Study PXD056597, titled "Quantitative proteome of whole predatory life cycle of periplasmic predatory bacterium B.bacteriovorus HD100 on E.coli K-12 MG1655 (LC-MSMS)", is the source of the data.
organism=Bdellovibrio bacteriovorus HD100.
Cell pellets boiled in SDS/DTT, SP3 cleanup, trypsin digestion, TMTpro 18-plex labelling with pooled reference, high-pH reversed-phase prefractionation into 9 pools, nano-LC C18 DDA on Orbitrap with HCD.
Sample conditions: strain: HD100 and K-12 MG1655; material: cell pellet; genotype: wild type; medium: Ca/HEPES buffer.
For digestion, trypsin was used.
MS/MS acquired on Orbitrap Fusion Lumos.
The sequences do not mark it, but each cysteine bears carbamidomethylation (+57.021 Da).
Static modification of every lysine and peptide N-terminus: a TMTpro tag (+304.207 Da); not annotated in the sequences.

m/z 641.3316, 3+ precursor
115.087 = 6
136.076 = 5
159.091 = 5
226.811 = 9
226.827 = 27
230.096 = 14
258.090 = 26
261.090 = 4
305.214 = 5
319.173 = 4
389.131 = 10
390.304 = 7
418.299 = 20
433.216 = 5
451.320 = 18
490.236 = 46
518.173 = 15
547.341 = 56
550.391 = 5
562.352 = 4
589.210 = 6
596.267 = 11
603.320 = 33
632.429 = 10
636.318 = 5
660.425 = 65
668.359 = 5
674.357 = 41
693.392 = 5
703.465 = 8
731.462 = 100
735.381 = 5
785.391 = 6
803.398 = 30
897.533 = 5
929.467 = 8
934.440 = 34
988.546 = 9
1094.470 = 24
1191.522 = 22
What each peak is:
731.462,b4
660.425,b3
547.341,b2
490.236,y5
674.357,y7
934.440,y9
603.320,y6
803.398,y8
258.090,internal-PC
1094.470,y10
1191.522,y11
418.299,b1
518.173,internal-PCME
230.096,internal-PC-CO
596.267,y11++
632.429,a3
389.131,internal-PCM
988.546,b6
703.465,a4
390.304,a1
785.391,y8-H2O
589.210,internal-PCMEA
433.216,y4
305.214,cleaved tag
319.173,y3
261.090,internal-ME
Proposed sequence: IELAPCMEALGNSGR
ID confidence: 99%
Mods: only the fixed ones
Chemical formula: C74[13C]7H137N21[15N]2O26S2
Calculated mass: 1920.9722 Da
Matched intensity: 84%
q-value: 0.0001
Source protein: enoyl-CoA hydratase (Bd1836, Q6MM12)